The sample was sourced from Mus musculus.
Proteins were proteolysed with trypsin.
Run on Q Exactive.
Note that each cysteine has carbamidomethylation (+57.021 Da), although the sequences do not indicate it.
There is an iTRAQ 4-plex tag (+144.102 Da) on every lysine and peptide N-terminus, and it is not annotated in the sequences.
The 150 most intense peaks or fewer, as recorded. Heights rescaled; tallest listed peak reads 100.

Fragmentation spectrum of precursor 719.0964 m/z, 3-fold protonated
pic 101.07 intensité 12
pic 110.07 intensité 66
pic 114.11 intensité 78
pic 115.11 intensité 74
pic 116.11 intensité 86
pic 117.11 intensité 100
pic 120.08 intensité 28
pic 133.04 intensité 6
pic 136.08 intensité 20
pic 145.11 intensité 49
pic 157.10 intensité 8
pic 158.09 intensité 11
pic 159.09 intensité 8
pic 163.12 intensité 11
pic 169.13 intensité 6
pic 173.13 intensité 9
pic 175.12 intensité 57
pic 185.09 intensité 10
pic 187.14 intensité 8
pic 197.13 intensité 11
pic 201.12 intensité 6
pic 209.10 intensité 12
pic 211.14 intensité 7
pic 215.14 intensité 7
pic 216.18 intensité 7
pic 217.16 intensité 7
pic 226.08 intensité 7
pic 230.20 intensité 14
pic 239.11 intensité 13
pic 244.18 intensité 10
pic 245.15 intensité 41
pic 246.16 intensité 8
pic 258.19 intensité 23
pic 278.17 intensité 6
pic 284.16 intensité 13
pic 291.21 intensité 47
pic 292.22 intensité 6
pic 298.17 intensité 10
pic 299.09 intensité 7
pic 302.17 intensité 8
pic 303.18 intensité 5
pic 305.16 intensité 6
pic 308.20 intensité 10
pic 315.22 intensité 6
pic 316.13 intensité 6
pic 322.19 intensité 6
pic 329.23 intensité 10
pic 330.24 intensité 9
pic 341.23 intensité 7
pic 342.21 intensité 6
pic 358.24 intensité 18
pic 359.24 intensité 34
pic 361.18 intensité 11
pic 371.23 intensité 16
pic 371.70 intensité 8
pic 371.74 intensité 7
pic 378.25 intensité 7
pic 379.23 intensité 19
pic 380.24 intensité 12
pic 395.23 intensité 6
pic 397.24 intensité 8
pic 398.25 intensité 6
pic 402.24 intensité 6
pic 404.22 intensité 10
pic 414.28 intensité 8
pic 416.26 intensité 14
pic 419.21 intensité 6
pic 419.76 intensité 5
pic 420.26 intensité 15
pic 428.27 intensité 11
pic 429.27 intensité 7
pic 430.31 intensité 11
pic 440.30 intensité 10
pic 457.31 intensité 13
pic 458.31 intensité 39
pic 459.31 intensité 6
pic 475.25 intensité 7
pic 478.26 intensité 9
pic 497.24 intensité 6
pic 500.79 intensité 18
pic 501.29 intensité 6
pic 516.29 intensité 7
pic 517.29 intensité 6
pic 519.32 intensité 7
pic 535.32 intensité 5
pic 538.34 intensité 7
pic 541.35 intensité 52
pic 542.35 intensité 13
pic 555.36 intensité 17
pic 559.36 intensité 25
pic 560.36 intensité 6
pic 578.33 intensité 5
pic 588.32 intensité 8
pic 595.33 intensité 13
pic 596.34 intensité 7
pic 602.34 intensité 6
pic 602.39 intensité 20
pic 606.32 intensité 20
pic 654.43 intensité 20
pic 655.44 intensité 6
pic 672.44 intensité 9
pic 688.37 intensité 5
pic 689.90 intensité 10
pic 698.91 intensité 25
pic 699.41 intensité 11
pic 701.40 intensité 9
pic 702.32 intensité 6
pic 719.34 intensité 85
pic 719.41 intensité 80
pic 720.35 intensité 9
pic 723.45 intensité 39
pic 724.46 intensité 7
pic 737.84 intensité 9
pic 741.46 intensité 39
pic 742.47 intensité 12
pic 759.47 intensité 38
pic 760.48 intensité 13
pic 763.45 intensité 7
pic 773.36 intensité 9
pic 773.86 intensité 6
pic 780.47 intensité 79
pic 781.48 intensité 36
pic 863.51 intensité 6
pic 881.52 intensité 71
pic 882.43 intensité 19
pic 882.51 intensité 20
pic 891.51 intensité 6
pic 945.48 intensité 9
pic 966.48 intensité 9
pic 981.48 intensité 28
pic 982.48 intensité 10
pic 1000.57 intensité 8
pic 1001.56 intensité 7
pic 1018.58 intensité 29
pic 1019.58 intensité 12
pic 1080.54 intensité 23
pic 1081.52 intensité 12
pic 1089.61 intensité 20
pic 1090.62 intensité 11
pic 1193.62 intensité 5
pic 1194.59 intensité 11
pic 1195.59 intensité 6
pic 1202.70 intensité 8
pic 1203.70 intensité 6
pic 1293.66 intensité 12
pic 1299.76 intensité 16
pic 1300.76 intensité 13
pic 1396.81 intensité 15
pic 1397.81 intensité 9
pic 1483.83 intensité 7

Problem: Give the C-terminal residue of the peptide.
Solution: Arginine (R)

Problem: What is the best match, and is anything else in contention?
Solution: LTVTISPPLAHTGPAPVLAR
Probability: 99%
Also possible: none in contention

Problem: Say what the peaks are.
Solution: 175.12 (y1), 555.36 (y5), 723.45 (y7), 780.47 (y8), 881.52 (y9), 1018.58 (y10), 1089.61 (y11), 1202.70 (y12), 1299.76 (y13), 1396.81 (y14), 698.91 (y14^2), 1483.83 (y15), 258.19 (b1), 359.24 (b2), 458.31 (b3), 559.36 (b4), 672.44 (b5), 759.47 (b6), 158.09 (y1-NH3), 342.21 (y3-NH3), 538.34 (y5-NH3), 763.45 (y8-NH3), 863.51 (y9-H2O), 1000.57 (y10-H2O), 500.79 (y10-H2O^2), 689.90 (y14-H2O^2), 341.23 (b2-H2O), 440.30 (b3-H2O), 541.35 (b4-H2O), 654.43 (b5-H2O), 741.46 (b6-H2O), 230.20 (a1), 430.31 (a3), 157.10 (SP-CO internal), 169.13 (PV-CO internal), 173.13 (TV-CO internal), 185.09 (SP internal), 187.14 (TI-CO internal), 197.13 (PV internal), 201.12 (TV internal), 209.10 (AH internal), 211.14 (PL internal), 215.14 (TI internal), 239.11 (HT internal), 284.16 (TVT-H2O internal), 302.17 (TVT internal), 308.20 (PPL internal), 322.19 (LAH internal), 379.23 (PPLA internal), 395.23 (ISPP internal), 516.29 (PPLAH internal), 110.07 (immonium H), 145.11 (cleaved tag), 114.11 (reporter ion), 115.11 (reporter ion), 116.11 (reporter ion), 117.11 (reporter ion), 459.31 (b3 iso1), 501.29 (y10-H2O^2 iso1), 542.35 (b4-H2O iso1), 560.36 (b4 iso1), 655.44 (b5-H2O iso1), 699.41 (y14^2 iso1), 724.46 (y7 iso1), 742.47 (b6-H2O iso1), 760.48 (b6 iso1), 781.48 (y8 iso1), 1019.58 (y10 iso1), 1090.62 (y11 iso1), 1203.70 (y12 iso1), 1300.76 (y13 iso1), 1397.81 (y14 iso1)

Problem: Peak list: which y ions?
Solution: y1, y5, y7, y8, y9, y10, y11, y12, y13, y14 and y15.

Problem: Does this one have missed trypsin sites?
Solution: Missed sites: 0.

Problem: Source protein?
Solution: Hormone-sensitive lipase (Lipe, P54310), residues 284 to 303.